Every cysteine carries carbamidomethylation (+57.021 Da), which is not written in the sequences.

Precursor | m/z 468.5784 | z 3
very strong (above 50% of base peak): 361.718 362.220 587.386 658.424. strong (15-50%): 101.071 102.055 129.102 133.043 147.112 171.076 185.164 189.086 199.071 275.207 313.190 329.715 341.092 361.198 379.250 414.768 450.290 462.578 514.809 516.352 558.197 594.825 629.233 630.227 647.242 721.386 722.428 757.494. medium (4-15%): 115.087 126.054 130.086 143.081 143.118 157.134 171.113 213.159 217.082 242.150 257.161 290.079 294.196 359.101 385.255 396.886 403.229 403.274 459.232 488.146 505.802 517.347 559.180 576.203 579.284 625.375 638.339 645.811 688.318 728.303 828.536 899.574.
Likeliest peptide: QSCEAAVAAIQKK
How sure: 90%
Elemental formula: C58H102N18O20S
Monoisotopic mass: 1402.7238 Da
Error: -7.5 ppm
Matched intensity: 62%
Bond coverage: 11 of 12
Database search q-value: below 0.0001
Neutral mass: 1402.713 Da
Residues whose order the peaks leave open: I10-Q11
Peak identities: 658.424 (y6), 587.386 (y5), 629.233 (b6-H2O), 129.102 (y1-H2O), 329.715 (y6++), 516.352 (y4), 462.578 (parent-H2O+++), 757.494 (y7), 133.043 (imm(C(cam))), 647.242 (b6), 450.290 (y9++), 147.112 (y1), 630.227 (b6-NH3), 101.071 (a1), 514.809 (y10++), 199.071 (b2-NH3), 594.825 (y11++), 379.250 (y7++), 102.055 (imm(E)), 414.768 (y8++), 558.197 (b5-H2O), 275.207 (y2), 505.802 (y10-H2O++), 396.886 (y11+++), 728.303 (b7-H2O), 828.536 (y8), 143.118 (int. AV-CO), 242.150 (int. IQ), 294.196 (y5++), 559.180 (b5-NH3), 290.079 (int. CE), 130.086 (y1-NH3), 171.113 (int. AV), 115.087 (int. AA-CO), 576.203 (b5), 359.101 (b3-NH3), 638.339 (y12++), 488.146 (b4-NH3), 385.255 (y3-H2O), 257.161 (int. QK), 143.081 (int. AA), 899.574 (y9)

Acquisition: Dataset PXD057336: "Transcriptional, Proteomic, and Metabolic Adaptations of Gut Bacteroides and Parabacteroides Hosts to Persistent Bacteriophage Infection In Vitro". Peptides were produced with trypsin as the protease. Instrument used: Orbitrap Exploris 480. Fragmentation used: HCD.